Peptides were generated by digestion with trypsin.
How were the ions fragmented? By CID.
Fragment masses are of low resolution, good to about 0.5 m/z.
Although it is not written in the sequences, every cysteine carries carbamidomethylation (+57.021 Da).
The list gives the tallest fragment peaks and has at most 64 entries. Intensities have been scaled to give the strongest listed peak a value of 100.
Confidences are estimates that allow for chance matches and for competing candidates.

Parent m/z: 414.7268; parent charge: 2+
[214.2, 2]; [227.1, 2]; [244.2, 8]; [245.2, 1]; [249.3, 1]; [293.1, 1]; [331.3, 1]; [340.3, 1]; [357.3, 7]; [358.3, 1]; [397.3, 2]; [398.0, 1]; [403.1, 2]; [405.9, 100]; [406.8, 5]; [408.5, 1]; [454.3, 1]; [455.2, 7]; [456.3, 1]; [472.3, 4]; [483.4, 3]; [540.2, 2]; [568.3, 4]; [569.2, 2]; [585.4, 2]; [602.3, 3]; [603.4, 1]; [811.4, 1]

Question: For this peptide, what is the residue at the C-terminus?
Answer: Lysine, K.

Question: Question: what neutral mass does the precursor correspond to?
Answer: The value is 827.439 Da, the product of (m/z − 1.00728) and 2.

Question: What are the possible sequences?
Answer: QDLDLPK, fairly confident

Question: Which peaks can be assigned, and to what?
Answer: 405.9 -> precursor-H2O++

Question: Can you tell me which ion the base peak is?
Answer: m/z 405.9 is assigned as precursor-H2O++, that is, the whole peptide after loss of water.

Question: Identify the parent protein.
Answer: phosphoenolpyruvate carboxykinase (GTP) (A0A8W8KGD5), residues 541 to 547 (other genes whose proteins hold it: 3).